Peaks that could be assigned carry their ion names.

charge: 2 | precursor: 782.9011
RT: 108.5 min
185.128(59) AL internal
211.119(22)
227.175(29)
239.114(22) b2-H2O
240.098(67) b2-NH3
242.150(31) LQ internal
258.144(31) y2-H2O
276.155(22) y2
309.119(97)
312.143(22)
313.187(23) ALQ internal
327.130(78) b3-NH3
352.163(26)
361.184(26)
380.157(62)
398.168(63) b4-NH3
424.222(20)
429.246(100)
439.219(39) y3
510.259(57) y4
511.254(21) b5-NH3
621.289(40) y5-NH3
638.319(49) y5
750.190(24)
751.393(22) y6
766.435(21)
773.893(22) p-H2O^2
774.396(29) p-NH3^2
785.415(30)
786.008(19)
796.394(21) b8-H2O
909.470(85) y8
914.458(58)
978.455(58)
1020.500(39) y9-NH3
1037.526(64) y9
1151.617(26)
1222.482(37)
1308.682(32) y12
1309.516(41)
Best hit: QQSALQSAIQAYQ(deam)K (firm)
Mass error: -1.0 ppm
Explained intensity: 56%
Bonds covered: 8 of 13
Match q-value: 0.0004
Protein match: Outer membrane protein OmpH (ompH, Q8KFR8)
Organism: Chlorobaculum tepidum

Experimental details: Species of origin: Chlorobaculum tepidum TLS. Sample conditions: material: whole cell lysate; time: 40 hours post incubation. Peptides were generated by digestion with trypsin. Fragmentation used: HCD.